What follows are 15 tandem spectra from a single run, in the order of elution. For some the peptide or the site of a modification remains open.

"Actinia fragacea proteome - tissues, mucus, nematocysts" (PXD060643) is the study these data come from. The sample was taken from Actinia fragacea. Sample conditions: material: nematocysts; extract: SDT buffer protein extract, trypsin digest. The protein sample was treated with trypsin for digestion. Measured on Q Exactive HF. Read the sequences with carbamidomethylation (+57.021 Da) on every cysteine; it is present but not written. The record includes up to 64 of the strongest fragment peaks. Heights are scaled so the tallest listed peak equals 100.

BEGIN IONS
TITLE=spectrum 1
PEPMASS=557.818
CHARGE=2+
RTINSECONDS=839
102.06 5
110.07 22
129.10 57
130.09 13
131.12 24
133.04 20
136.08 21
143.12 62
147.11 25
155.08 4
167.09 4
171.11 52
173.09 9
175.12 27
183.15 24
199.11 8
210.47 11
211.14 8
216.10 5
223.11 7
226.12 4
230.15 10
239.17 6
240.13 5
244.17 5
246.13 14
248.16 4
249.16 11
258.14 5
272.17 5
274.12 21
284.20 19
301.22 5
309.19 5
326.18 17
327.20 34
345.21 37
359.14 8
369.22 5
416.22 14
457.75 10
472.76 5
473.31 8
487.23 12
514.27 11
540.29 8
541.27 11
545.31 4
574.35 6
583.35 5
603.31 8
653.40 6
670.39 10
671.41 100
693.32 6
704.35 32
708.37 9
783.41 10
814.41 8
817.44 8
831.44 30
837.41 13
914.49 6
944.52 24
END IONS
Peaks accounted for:
y_1 +K	147.11
y_2 +T	248.16
y_3 +P	345.21
y_4 +K	473.31
y_5 +T	574.35
y_6 +P	671.41
y_7 +C	831.44
y_7²⁺	416.22
y_8 +L	944.52
y_8²⁺	472.76
b_2 +AV	171.11
b_3 +L	284.20
y_1-H2O	129.10
y_1-NH3	130.09
y_2-H2O	230.15
y_3-H2O	327.20
y_6-H2O	653.40
y_7-NH3	814.41
a_2	143.12
PT internal	199.11
LC-CO internal	246.13
LC internal	274.12
CPT internal	359.14
CPTK internal	487.23
imm. C(cam)	133.04
Peptide call: AVLCPTKPTK (0.99)
Protein match: Ras-related C3 botulinum toxin substrate 1 (LOC116303415, A0A6P8IPL5)

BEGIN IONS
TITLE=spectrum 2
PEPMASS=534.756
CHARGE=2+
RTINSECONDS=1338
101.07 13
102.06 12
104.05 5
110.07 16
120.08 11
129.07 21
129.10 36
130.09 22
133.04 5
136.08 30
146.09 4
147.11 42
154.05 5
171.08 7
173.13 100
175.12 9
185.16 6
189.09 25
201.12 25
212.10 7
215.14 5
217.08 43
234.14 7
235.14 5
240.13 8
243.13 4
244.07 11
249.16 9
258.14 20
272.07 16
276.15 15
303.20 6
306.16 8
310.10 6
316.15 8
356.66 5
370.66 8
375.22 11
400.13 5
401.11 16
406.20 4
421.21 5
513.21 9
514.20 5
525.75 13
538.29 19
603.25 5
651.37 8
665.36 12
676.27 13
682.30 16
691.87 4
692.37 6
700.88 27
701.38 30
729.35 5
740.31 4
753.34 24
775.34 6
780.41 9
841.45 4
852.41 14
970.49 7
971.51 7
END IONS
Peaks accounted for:
y_1 +K	147.11
y_2 +E	276.15
y_3 +V	375.22
y_4 +Y	538.29
y_5 +I	651.37
y_6 +E	780.41
y_1-H2O	129.10
y_1-NH3	130.09
y_2-H2O	258.14
b_2-NH3	272.07
b_3-H2O	400.13
b_3-NH3	401.11
b_4-H2O	513.21
b_4-NH3	514.20
b_5-H2O	676.27
b_6-H2O	775.34
a_1	101.07
p-H2O²⁺	525.75
EIY internal	406.20
imm. E	102.06
imm. C(cam)	133.04
imm. Y	136.08
Peptide call: QCEIYVEK (0.99)
Protein match: cAMP-dependent protein kinase type I-alpha regulatory subunit-like (LOC116297258, A0A6P8I9I1)

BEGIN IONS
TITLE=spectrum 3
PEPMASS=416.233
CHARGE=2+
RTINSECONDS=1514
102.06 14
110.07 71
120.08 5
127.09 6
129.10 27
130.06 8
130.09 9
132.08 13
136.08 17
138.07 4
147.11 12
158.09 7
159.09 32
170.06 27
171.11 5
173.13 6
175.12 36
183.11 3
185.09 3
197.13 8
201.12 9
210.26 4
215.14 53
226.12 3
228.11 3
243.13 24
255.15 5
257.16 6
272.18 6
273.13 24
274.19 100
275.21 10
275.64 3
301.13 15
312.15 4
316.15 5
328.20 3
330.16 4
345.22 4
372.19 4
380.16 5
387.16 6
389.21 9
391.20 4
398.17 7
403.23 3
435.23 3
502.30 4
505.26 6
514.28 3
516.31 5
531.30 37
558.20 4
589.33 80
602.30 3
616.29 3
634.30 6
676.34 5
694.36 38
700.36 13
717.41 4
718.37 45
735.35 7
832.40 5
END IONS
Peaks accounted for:
y_1 +R	175.12
y_2 +V	274.19
y_3 +D	389.21
y_4 +I	502.30
y_5 +S	589.33
y_6 +E	718.37
b_2 +IE	243.13
b_3 +S	330.16
y_1-NH3	158.09
y_2-NH3	257.16
y_3-NH3	372.19
y_6-H2O	700.36
b_3-H2O	312.15
a_2	215.14
SI-CO internal	173.13
SI-H2O internal	183.11
SI internal	201.12
SID internal	316.15
imm. E	102.06
Peptide call: IESIDVR (0.99)

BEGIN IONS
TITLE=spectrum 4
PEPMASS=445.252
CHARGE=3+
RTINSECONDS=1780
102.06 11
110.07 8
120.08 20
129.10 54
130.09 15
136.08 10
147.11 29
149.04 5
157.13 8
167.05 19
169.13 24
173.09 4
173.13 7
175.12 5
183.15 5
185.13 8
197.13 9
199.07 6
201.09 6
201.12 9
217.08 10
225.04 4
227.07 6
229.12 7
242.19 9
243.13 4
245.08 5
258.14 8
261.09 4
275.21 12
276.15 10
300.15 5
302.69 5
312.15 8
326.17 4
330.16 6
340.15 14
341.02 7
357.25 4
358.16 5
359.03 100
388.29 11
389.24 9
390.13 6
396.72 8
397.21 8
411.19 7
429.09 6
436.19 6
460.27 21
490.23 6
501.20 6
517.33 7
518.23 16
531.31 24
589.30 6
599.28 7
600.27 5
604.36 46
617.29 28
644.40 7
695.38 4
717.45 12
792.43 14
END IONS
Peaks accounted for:
y_1 +K	147.11
y_2 +K	275.21
y_3 +L	388.29
y_4 +E	517.33
y_5 +S	604.36
y_5²⁺	302.69
y_6 +L	717.45
b_4	518.23
b_5 +V	617.29
y_1-H2O	129.10
y_1-NH3	130.09
b_4-NH3	501.20
b_5-H2O	599.28
b_5-NH3	600.27
a_4	490.23
a_5	589.30
LSE-H2O internal	312.15
LSE internal	330.16
EEV-H2O internal	340.15
EEV internal	358.16
MEE internal	390.13
imm. E	102.06
Peptide call: KMEEVLSELKK (0.99)
Protein match: Malate dehydrogenase (LOC116287870, A0A6P8H4G2)

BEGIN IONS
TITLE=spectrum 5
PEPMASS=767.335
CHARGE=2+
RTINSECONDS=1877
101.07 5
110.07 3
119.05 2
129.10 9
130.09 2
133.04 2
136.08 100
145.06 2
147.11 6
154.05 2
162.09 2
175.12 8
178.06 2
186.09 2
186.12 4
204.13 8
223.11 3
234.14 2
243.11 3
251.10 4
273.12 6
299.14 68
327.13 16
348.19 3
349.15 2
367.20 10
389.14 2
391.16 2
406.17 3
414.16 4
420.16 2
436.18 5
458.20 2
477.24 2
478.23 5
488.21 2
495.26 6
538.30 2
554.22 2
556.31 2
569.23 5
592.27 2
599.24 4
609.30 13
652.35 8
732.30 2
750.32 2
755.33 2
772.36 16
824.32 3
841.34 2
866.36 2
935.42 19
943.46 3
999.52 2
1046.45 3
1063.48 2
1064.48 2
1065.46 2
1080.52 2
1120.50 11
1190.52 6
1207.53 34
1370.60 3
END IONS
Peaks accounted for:
y_1 +K	147.11
y_2 +G	204.13
y_3 +Y	367.20
y_4 +Q	495.26
y_5 +N	609.30
y_6 +Y	772.36
y_7 +Y	935.42
y_8 +Q	1063.48
y_9 +G	1120.50
y_10 +S	1207.53
y_11 +Y	1370.60
b_2 +YY	327.13
b_3 +S	414.16
b_5 +GQ	599.24
y_1-H2O	129.10
y_1-NH3	130.09
y_2-H2O	186.12
y_4-H2O	477.24
y_4-NH3	478.23
y_5-NH3	592.27
y_6-NH3	755.33
y_8-NH3	1046.45
y_10-NH3	1190.52
a_2	299.14
SG internal	145.06
GQ internal	186.09
YS-CO internal	223.11
NQ internal	243.11
YS internal	251.10
SGQ internal	273.12
GQY internal	349.15
YNQ internal	406.17
YSGQ internal	436.18
QYYN internal	569.23
imm. Q	101.07
imm. Y	136.08
y_8 M+1	1064.48
Peptide call: YYSGQYYNQYGK (0.99)

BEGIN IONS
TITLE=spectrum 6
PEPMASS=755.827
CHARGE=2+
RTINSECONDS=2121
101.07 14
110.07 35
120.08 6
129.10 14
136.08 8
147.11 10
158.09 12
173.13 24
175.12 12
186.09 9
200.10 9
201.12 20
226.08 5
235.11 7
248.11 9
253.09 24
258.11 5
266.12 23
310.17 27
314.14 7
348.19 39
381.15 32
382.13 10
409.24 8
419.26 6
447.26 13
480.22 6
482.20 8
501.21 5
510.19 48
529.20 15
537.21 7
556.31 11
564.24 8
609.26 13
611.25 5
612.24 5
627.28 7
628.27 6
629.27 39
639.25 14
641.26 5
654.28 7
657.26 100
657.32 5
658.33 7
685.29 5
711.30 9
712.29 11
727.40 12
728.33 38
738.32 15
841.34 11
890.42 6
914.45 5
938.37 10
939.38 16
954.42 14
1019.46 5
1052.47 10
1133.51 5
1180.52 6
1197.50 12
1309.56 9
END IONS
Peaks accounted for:
y_1 +K	147.11
y_5	641.26
y_6 +A	712.29
y_7 +E	841.34
y_8 +L	954.42
y_10 +NE	1197.50
b_2 +NA	186.09
b_3 +Q	314.14
y_1-H2O	129.10
y_8-CH4SO	890.42
y_9-CH4SO	1019.46
y_10-CH4SO	1133.51
y_11-H2O²⁺	654.28
a_2	158.09
imm. Q	101.07
Peptide call: NAQNELEAMM(ox)ESK (0.55); NAQNELEAM(ox)MESK (0.35)
Too few site-determining ions to place the modification firmly.
Protein match: Myosin-10-like (LOC116307794, A0A6P8J216)

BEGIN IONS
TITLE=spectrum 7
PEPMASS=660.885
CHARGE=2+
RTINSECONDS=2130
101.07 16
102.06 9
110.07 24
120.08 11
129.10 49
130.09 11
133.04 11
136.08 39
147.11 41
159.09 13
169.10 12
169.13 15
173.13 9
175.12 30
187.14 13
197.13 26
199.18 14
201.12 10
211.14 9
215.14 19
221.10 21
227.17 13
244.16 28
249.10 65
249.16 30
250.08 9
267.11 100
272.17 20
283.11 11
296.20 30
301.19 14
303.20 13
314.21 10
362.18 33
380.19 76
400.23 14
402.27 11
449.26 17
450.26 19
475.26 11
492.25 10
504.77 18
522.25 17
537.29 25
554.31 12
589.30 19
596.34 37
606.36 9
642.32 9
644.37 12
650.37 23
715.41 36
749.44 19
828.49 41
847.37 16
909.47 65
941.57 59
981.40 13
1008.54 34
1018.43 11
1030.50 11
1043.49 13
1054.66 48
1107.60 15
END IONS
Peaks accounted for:
y_1 +K	147.11
y_3 +GV	303.20
y_4 +V	402.27
y_6 +NQ	644.37
y_7 +A	715.41
y_8 +L	828.49
y_9 +L	941.57
y_10 +L	1054.66
b_2 +EH	267.11
b_3 +L	380.19
b_5 +LL	606.36
y_1-H2O	129.10
y_1-NH3	130.09
b_2-H2O	249.10
b_3-H2O	362.18
b_4-H2O	475.26
a_1	102.06
LL-CO internal	199.18
LL internal	227.17
imm. Q	101.07
imm. H	110.07
Peptide call: EHLLLANQVGVK (0.99)
Protein match: Elongation factor Tu (LOC116308379, A0A6P8JA76)

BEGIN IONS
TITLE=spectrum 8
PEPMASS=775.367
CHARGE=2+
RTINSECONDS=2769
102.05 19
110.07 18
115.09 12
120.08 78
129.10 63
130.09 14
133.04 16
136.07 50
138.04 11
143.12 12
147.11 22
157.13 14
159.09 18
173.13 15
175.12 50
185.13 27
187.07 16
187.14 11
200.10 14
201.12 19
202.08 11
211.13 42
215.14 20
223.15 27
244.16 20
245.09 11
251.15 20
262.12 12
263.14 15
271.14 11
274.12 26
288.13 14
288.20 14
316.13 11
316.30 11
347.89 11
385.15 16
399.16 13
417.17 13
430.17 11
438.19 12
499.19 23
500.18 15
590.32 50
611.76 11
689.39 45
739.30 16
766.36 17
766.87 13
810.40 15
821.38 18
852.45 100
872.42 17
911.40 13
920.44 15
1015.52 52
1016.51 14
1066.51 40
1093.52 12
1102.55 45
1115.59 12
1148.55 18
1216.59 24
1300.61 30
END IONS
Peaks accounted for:
y_1 +R	175.12
y_5	590.32
y_6 +V	689.39
y_7 +Y	852.45
y_8 +Y	1015.52
y_9 +S	1102.55
y_10 +N	1216.59
b_2 +EG	187.07
b_3-H2O	316.13
b_4-H2O	430.17
a_1	102.05
p-H2O²⁺	766.36
VT-CO internal	173.13
VT internal	201.12
NS internal	202.08
FN internal	262.12
YV internal	263.14
imm. F	120.08
imm. Y	136.07
Peptide call: EGFNSYYVTQSVR (0.99)
Protein match: Uncharacterized protein LOC116287120 isoform X4 (LOC116287120, A0A6P8GZL2)

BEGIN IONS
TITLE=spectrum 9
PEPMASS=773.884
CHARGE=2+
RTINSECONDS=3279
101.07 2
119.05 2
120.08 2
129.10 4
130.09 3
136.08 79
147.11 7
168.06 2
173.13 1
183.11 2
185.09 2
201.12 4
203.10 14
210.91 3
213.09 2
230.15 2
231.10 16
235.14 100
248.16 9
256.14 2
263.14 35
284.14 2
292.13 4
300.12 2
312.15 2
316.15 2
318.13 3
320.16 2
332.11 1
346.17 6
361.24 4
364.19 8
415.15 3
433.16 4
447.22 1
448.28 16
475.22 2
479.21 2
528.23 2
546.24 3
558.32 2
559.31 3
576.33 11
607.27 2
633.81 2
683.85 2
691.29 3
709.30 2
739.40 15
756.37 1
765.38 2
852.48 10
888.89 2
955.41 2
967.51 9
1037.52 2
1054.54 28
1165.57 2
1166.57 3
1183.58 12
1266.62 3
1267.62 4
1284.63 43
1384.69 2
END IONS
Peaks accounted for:
y_1 +K	147.11
y_2 +T	248.16
y_3 +L	361.24
y_4 +S	448.28
y_5 +Q	576.33
y_6 +Y	739.40
y_7 +L	852.48
y_8 +D	967.51
y_9 +S	1054.54
y_10 +E	1183.58
y_11 +T	1284.63
b_2 +YV	263.14
b_3 +T	364.19
y_1-H2O	129.10
y_1-NH3	130.09
y_2-H2O	230.15
y_5-H2O	558.32
y_5-NH3	559.31
y_9-NH3	1037.52
y_10-H2O	1165.57
y_11-H2O	1266.62
y_11-H2O²⁺	633.81
b_3-H2O	346.17
b_4-H2O	475.22
a_2	235.14
VT-CO internal	173.13
VT-H2O internal	183.11
VT internal	201.12
TE-CO internal	203.10
TE-H2O internal	213.09
TE internal	231.10
YQ internal	292.13
TES-H2O internal	300.12
SDL internal	316.15
TES internal	318.13
ESD internal	332.11
TESD internal	433.16
SDLY internal	479.21
imm. Q	101.07
imm. Y	136.08
y_10-H2O M+1	1166.57
y_11-H2O M+1	1267.62
Peptide call: YVTESDLYQSLTK (0.99)
Protein match: Spectrin alpha chain, non-erythrocytic 1-like (LOC116308157, A0A6P8J9G7)

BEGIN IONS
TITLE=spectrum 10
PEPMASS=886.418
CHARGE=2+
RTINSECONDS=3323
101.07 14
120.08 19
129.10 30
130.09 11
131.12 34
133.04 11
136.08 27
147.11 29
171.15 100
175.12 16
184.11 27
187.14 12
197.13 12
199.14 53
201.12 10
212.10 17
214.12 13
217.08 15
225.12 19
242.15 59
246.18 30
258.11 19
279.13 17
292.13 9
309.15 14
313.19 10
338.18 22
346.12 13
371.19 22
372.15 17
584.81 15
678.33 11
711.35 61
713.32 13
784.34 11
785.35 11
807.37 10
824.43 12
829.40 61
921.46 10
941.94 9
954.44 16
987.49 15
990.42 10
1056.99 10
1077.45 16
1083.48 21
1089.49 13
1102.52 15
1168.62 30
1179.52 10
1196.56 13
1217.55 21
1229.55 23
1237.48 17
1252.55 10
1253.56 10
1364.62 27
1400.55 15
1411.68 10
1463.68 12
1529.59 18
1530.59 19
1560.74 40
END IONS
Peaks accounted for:
y_1 +R	175.12
y_7	711.35
y_8 +L	824.43
y_9 +Y	987.49
y_10 +D	1102.52
y_11 +D	1217.55
y_12 +F	1364.62
y_13 +V	1463.68
y_14 +P	1560.74
y_15²⁺ +P	829.40
b_2 +NP	212.10
b_3 +P	309.15
b_7	785.35
b_3-NH3	292.13
a_2	184.11
imm. F	120.08
imm. Y	136.08
Peptide call: NPPVFDDYLPNGGPNR (0.90)
Protein match: Membrane-associated guanylate kinase, WW and PDZ domain-containing protein 3-like (LOC116295259, A0A6P8HTZ1)

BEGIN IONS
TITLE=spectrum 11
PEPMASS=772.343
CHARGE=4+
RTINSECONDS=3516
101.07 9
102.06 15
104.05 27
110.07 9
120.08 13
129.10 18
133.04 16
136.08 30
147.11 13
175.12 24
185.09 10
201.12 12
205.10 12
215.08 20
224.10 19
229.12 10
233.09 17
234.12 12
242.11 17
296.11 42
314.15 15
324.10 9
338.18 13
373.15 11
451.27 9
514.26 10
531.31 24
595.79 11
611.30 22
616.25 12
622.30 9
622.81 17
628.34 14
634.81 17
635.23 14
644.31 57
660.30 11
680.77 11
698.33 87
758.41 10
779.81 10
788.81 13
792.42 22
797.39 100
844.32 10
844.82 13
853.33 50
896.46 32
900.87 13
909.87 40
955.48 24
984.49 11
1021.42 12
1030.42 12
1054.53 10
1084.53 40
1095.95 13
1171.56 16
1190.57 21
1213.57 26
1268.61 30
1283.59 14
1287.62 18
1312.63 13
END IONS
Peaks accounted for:
y_1 +R	175.12
y_2 +Y	338.18
y_3 +L	451.27
y_4 +C	611.30
y_5 +S	698.33
y_6 +V	797.39
y_7 +V	896.46
y_9 +GM	1084.53
b_5	635.23
b_10²⁺	616.25
b_11²⁺ +E	680.77
b_18²⁺	1030.42
b_19²⁺ +M	1095.95
b_18-H2O²⁺	1021.42
a_1	102.06
imm. Q	101.07
imm. M	104.05
imm. H	110.07
imm. C(cam)	133.04
imm. Y	136.08
Peptide call: EHCHAPAWNQESDELPTGMVVSCLYR (0.90)
Protein match: Golgi apparatus protein 1-like isoform X1 (LOC116292546, A0A6P8HIS0)

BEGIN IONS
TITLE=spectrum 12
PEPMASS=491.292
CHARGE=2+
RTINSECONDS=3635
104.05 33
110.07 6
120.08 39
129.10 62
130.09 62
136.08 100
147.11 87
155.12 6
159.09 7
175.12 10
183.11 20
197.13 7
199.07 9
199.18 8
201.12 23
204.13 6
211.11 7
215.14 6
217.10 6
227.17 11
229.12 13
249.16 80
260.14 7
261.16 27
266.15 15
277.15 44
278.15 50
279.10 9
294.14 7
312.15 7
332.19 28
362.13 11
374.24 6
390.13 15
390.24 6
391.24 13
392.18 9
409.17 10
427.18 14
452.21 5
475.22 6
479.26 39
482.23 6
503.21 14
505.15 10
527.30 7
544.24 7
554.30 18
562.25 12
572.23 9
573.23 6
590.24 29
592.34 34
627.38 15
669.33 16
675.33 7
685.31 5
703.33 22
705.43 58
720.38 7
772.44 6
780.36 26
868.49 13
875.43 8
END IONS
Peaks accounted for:
y_1 +K	147.11
y_2 +G	204.13
y_3 +G	261.16
y_4 +A	332.19
y_5 +F	479.26
y_6 +L	592.34
y_7 +L	705.43
y_8 +Y	868.49
b_2 +LY	277.15
b_3 +L	390.24
y_1-H2O	129.10
y_1-NH3	130.09
a_2	249.16
LL-CO internal	199.18
LL internal	227.17
LLF internal	374.24
imm. F	120.08
imm. Y	136.08
Peptide call: LYLLFAGGK (0.99)
Protein match: Ferric-chelate reductase 1 (LOC116290120, A0A6P8HD28)

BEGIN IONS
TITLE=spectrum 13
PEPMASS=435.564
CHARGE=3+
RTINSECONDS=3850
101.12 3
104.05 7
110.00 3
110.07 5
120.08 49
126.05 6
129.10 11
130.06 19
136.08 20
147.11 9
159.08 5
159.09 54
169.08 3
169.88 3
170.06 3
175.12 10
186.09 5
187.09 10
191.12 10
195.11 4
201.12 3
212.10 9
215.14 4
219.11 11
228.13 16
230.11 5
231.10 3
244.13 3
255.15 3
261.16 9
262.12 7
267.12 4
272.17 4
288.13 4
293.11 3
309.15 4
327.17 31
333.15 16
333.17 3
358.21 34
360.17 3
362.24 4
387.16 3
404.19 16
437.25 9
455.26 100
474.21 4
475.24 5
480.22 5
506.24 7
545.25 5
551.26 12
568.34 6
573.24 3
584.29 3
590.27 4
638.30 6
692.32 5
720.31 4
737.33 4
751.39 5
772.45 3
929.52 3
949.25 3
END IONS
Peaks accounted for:
y_1 +K	147.11
y_2 +N	261.16
y_3 +P	358.21
y_4 +P	455.26
y_4²⁺	228.13
y_5 +I	568.34
b_2 +FA	219.11
b_4 +FN	480.22
b_5 +A	551.26
b_6 +W	737.33
y_1-H2O	129.10
y_2-NH3	244.13
y_4-H2O	437.25
b_6-NH3	720.31
a_2	191.12
NA internal	186.09
PP internal	195.11
PN internal	212.10
FN internal	262.12
PPN internal	309.15
AFN internal	333.15
AFNA internal	404.19
imm. F	120.08
imm. W	159.09
Peptide call: FAFNAWIPPNK (0.99)
Protein match: Lipoxygenase homology domain-containing protein 1-like (LOC116288379, A0A6P8HEM2)

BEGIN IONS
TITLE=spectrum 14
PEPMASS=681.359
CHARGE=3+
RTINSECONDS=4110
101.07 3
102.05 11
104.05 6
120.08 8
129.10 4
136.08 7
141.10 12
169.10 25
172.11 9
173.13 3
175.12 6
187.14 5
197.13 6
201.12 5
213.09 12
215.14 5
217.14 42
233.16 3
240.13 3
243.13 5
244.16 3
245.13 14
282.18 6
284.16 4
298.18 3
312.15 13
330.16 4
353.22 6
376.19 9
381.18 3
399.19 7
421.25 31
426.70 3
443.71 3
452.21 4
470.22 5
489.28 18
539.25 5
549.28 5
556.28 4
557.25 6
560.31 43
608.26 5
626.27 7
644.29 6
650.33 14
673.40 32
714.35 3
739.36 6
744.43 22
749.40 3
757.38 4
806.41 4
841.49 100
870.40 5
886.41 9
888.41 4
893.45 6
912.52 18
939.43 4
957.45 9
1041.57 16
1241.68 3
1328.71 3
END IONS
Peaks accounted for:
y_1 +R	175.12
y_3 +NS	376.19
y_4 +I	489.28
y_5 +A	560.31
y_6 +I	673.40
y_7 +A	744.43
y_8 +P	841.49
y_8²⁺	421.25
y_9 +A	912.52
y_10 +E	1041.57
y_12 +SL	1241.68
y_13 +S	1328.71
b_2 +ML	245.13
b_5 +PDV	556.28
b_7 +SA	714.35
b_9 +SS	888.41
b_9-H2O	870.40
a_2	217.14
AP-CO internal	141.10
AP internal	169.10
SL-CO internal	173.13
SL internal	201.12
PD internal	213.09
LE-CO internal	215.14
APA internal	240.13
LE internal	243.13
PAI internal	282.18
PDV internal	312.15
SLE internal	330.16
APAI internal	353.22
PDVS internal	399.19
PDVSA internal	470.22
PDVSAS internal	557.25
imm. E	102.05
imm. M	104.05
Peptide call: MLPDVSASSLEAPAIAINSR (0.99)
Protein match: Uncharacterized protein LOC116303199 (LOC116303199, A0A6P8IQL5)

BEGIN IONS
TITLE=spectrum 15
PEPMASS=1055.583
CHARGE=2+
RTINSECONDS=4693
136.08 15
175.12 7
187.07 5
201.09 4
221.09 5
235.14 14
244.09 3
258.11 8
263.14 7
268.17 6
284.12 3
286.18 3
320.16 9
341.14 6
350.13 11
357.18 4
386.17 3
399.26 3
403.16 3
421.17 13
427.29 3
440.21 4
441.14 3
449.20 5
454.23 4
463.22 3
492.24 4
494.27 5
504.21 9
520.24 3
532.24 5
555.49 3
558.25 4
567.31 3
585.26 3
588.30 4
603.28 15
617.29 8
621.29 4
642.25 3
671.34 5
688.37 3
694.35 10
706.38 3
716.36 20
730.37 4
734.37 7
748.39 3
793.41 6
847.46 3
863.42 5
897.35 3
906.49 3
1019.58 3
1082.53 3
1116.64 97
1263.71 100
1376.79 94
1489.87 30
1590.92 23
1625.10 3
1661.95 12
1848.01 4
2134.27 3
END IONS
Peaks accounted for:
y_1 +R	175.12
y_4 +TFA	494.27
y_6 +AE	694.35
y_7 +V	793.41
y_8 +L	906.49
y_9 +L	1019.58
y_10 +P	1116.64
y_11 +F	1263.71
y_12 +I	1376.79
y_13 +I	1489.87
y_14 +T	1590.92
y_15 +A	1661.95
y_17 +GE	1848.01
b_2 +VY	263.14
b_3 +G	320.16
b_4 +E	449.20
b_5 +A	520.24
b_6 +T	621.29
b_7 +I	734.37
b_6-H2O	603.28
b_7-H2O	716.36
a_2	235.14
a_5	492.24
a_7	706.38
GE internal	187.07
EA internal	201.09
YG internal	221.09
GEA internal	258.11
ATI-H2O internal	268.17
ATI internal	286.18
YGE internal	350.13
ATII internal	399.26
YGEA internal	421.17
imm. Y	136.08
Peptide call: VYGEATIIFPLLVAETFAR (0.99)